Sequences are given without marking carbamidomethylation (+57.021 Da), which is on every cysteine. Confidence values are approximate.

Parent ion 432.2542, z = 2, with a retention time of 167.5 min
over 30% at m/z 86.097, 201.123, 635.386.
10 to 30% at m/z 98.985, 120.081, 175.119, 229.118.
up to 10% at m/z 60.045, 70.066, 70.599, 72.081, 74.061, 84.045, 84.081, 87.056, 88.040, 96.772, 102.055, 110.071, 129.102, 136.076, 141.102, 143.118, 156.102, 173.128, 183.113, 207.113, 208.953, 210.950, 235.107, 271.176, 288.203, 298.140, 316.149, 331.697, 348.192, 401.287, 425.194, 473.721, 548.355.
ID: DISFILR, 95%
PTMs: none
Molecular formula: C40H66N10O11
Calculated mass: 862.4913 Da
Precursor mass error: +3.0 ppm
Backbone bonds with an ion: 5 of 6
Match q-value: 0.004
Precursor neutral mass: 862.494 Da
Fragment annotation: 60.045 [imm. S], 86.097 [imm. L/I], 88.040 [a1], 120.081 [imm. F], 175.119 [y1], 201.123 [a2], 207.113 [int(SF-CO)], 229.118 [b2], 235.107 [int(SF)], 271.176 [y2-NH3], 288.203 [y2], 298.140 [b3-H2O], 316.149 [b3], 348.192 [int(ISF)], 401.287 [y3], 548.355 [y4], 635.386 [y5]

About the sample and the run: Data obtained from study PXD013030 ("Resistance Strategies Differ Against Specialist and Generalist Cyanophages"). Sample conditions: organism: Synechococcus; treatment: cyanophage infection. Proteolysis was carried out with trypsin. Data were collected with HCD fragmentation on Q Exactive.